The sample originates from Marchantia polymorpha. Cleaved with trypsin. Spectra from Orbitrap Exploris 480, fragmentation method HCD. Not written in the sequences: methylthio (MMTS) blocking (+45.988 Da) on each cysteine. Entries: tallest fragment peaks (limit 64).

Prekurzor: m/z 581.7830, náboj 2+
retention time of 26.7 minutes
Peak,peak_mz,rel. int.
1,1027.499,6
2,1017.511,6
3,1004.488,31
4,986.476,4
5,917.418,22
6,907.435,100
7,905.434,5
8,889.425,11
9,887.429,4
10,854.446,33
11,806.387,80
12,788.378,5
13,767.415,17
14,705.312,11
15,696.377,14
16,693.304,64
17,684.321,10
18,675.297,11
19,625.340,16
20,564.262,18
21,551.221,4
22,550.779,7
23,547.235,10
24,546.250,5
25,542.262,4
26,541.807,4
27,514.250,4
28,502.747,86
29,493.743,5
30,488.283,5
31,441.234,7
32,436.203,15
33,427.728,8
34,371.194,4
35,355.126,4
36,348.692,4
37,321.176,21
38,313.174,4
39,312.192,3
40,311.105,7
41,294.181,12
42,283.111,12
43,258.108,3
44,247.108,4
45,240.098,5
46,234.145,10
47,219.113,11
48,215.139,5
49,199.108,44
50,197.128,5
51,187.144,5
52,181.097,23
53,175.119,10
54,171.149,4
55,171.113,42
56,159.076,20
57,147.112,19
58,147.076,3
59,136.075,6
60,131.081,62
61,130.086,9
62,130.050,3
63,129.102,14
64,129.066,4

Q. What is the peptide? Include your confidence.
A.
- SAPTIEQDSSK | 99%

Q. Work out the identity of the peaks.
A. 129.102 y1-H2O, 130.086 y1-NH3, 131.081 a2, 147.112 y1, 159.076 b2, 171.113 int. PT-CO, 181.097 int. PT-H2O, 187.144 int. TI-CO, 197.128 int. TI-H2O, 199.108 int. PT, 215.139 int. TI, 234.145 y2, 240.098 int. EQ-H2O, 258.108 int. EQ, 294.181 int. PTI-H2O, 312.192 int. PTI, 321.176 y3, 371.194 int. IEQ, 436.203 y4, 441.234 int. PTIE, 493.743 y9-H2O(2+), 502.747 y9(2+), 546.250 y5-H2O, 547.235 y5-NH3, 564.262 y5, 675.297 y6-H2O, 684.321 int. PTIEQD, 693.304 y6, 788.378 y7-H2O, 806.387 y7, 889.425 y8-H2O, 907.435 y8, 986.476 y9-H2O, 1004.488 y9
Probable co-eluting peptide: M[+15.9949]YSAAHEAIR (2+, m/z 582.78): 175.119 y1, 311.105 b2, 488.283 y4, 625.340 y5, 696.377 y6, 767.415 y7, 854.446 y8, 1017.511 y9